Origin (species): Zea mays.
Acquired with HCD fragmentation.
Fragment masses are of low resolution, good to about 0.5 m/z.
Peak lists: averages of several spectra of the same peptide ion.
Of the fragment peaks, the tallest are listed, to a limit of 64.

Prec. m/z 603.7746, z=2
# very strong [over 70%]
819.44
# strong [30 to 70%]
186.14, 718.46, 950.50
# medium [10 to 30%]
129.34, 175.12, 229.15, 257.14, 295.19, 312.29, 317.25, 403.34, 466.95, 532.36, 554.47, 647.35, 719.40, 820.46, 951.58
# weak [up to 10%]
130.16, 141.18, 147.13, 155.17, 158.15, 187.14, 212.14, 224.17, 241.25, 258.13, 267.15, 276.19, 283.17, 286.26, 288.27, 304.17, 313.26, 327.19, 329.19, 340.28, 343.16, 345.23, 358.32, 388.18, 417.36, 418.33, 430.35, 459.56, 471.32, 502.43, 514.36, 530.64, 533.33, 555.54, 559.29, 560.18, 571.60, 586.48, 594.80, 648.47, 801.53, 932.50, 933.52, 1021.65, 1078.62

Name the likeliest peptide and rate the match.
AGGAMTADEVER (near certain, 99%)

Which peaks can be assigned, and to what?
  175.12 y1
  186.14 b3
  229.15 a4
  257.14 b4
  286.26 y2-18
  304.17 y2
  388.18 b5
  403.34 y3
  466.95 y8-18^2
  471.32 b6-18
  514.36 y4-18
  532.36 y4
  533.33 y4 M+1
  594.80 precursor-18^2
  647.35 y5
  648.47 y5 M+1
  718.46 y6
  719.40 y6 M+1
  819.44 y7
  820.46 y7 M+1
  932.50 y8-18
  950.50 y8
  951.58 y8 M+1
  1021.65 y9
  1078.62 y10